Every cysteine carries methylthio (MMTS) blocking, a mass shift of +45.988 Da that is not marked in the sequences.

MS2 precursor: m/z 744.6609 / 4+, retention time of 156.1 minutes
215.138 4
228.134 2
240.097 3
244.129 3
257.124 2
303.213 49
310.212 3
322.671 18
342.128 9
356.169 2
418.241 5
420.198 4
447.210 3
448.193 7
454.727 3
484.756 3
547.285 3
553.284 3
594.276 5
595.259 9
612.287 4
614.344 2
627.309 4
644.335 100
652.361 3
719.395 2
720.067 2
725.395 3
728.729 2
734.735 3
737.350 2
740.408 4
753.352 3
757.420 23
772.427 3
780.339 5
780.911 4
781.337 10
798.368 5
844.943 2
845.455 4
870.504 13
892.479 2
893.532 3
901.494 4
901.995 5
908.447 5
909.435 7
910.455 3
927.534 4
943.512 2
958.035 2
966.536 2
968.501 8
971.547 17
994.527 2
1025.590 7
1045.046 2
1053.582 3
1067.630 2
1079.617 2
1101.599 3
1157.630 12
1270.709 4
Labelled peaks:
y(2)	303.213
y(3)	418.241
y(4)	547.285
y(5)	644.335
y(5) 2+	322.671
y(6)	757.420
y(7)	870.504
y(8)	971.547
y(9)	1157.630
y(10)	1270.709
y(15) 2+	927.534
y(17) 2+	1025.590
b(2)	257.124
b(5)	612.287
b(6)	798.368
b(18) 3+	740.408
y(5)-NH3	627.309
b(2)-NH3	240.097
b(4)-H2O	447.210
b(4)-NH3	448.193
b(5)-H2O	594.276
b(5)-NH3	595.259
b(6)-NH3	781.337
b(7)-H2O	908.447
b(7)-NH3	909.435
b(7)-H2O 2+	454.727
b(9)-NH3 2+	553.284
b(14)-NH3 2+	844.943
b(15)-NH3 2+	901.494
b(16)-NH3 2+	994.527
b(17)-NH3 2+	1045.046
b(18)-NH3 2+	1101.599
internal TL	215.138
internal LN	228.134
internal DK	244.129
internal PVL	310.212
internal PED	342.128
internal AHF	356.169
internal PVLNLD	652.361
b(15)-NH3 2+ 13C	901.995
Sequence: QQAHFWKPVLNLDKLWTLIPEDKR 0.99
Elemental formula: C140H215N37O35; Theoretical neutral mass: 2974.6181 Da; Bond coverage: 14 of 23; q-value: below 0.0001; From protein: Large ribosomal subunit protein uL15 (RPL28, P02406); Location: 64-87; Measured neutral mass: 2974.614 Da; Order not fixed by the main ion series: A3-F5, P8-V9, L10-K14, K23-R24

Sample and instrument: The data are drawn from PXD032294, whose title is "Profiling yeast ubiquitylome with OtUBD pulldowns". The sample was prepared from Saccharomyces cerevisiae. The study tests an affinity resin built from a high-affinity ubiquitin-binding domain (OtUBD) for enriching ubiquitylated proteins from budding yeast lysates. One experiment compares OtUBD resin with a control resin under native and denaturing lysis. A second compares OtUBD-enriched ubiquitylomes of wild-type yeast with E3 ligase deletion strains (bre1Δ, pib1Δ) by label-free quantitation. Experimental condition: material: whole cell lysate, affinity pulldown eluate; medium: YPD; time: mid-exponential phase. The digestion used trypsin. The mass spectrometer used for acquisition was Q Exactive.